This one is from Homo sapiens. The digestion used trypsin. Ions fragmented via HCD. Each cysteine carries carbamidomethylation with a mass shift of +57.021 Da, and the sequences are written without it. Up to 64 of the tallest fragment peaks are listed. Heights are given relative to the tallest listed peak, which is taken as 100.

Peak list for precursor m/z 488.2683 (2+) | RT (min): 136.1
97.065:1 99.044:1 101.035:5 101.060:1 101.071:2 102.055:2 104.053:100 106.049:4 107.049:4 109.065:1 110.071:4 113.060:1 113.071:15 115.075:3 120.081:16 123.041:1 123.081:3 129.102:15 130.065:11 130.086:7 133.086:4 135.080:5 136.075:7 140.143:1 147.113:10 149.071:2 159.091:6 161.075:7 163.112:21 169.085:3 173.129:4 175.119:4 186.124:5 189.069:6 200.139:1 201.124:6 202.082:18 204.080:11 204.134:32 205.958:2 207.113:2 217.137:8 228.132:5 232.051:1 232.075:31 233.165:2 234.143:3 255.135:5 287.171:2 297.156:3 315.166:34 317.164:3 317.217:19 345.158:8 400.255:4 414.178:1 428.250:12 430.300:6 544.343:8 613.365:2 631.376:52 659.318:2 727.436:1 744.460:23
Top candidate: (+43.01)-GMISNLLGK (confident)
Mods: carbamylation on the N-terminus
Bonds covered: 8 of 8
Species: Homo sapiens
Order taken from the database: none
Interpreted peaks: 104.05 immonium M, 631.38 y6, 315.17 internal ISN, 204.13 y2, 232.08 b2, 744.46 y7, 317.22 y3, 202.08 internal SN, 129.10 y1-H2O, 428.25 internal ISNL, 204.08 a2, 147.11 y1, 544.34 y5, 345.16 b3, 130.09 y1-NH3, 430.30 y4, 201.12 internal IS, 186.12 y2-H2O, 101.04 b1, 228.13 internal NL, 173.13 internal IS-CO, 317.16 a3, 297.16 internal ISN-H2O, 613.37 y6-H2O, 659.32 b6, 200.14 internal NL-CO, 727.44 y7-NH3, 414.18 b4-H2O